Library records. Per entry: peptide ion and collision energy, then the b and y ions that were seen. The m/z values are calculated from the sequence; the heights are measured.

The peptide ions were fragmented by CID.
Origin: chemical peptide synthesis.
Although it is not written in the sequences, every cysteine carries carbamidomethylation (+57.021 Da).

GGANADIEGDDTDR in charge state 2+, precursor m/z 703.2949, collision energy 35
290.146 1 y2
300.130 3 b4
371.167 12 b5
391.194 6 y3
486.194 9 b6
506.221 13 y4
553.733 3 y10++
599.278 33 b7
610.755 13 y11++
621.247 10 y5
646.273 12 y12++
678.269 82 y6
728.321 24 b8
785.342 3 b9
807.312 100 y7
900.369 7 b10
920.396 40 y8
1015.396 4 b11
1035.422 60 y9
1106.460 22 y10
1116.444 1 b12
1220.503 1 y11
1231.471 3 b13

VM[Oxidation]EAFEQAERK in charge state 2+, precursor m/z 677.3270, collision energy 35
303.214 60 y2
376.154 20 b3
447.191 20 b4
503.294 40 y4
554.275 60 y9++
627.793 80 y10++
631.352 80 y5
760.395 80 y6
907.463 100 y7
978.500 80 y8
1051.440 20 b9
1107.543 100 y9

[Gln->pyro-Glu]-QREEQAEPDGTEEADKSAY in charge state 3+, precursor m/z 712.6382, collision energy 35
253.118 1 y2
427.686 2 b7++
526.226 3 b4
583.272 2 y5
612.760 1 b11++
641.775 13 y12++
654.309 3 y6
677.281 1 b12++
725.321 4 b6
783.352 2 y7
854.364 14 b7
898.882 2 b16++
934.887 2 y17++
942.398 13 b17++
977.917 100 b18++
1282.543 2 y12

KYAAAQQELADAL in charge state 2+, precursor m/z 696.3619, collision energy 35
203.139 5 y2
363.203 4 b3
389.203 4 y4
434.240 33 b4
502.287 7 y5
505.277 30 b5
537.783 4 b10++
595.296 100 b11++
631.330 12 y6
633.336 32 b6
759.388 16 y7
761.394 16 b7
887.447 11 y8
890.437 13 b8
958.484 13 y9
1003.521 26 b9
1029.521 3 y10
1074.558 1 b10
1100.558 1 y11
1189.585 58 b11

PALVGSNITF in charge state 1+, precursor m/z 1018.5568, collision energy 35
381.250 9 b4
438.271 7 b5
494.261 2 y4
525.303 8 b6
638.314 6 y6
639.346 23 b7
737.383 16 y7
752.430 100 b8
850.467 11 y8
853.478 31 b9

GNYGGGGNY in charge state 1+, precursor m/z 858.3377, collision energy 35
296.124 2 y2
335.135 1 b3
353.146 3 y3
392.156 5 b4
410.167 2 y4
449.178 6 b5
467.188 20 y5
506.199 19 b6
524.210 45 y6
563.221 12 b7
677.264 49 b8
687.273 100 y7
801.316 1 y8

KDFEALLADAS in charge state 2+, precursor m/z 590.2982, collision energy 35
177.087 2 y2
244.129 1 b2
292.114 6 y3
363.151 15 y4
391.198 2 b3
409.226 4 b7++
444.745 5 b8++
476.235 33 y5
502.258 29 b9++
520.240 7 b4
537.777 100 b10++
660.356 5 y7
704.361 51 b6
789.399 1 y8
817.445 57 b7
888.483 30 b8
1003.509 22 b9
1074.547 7 b10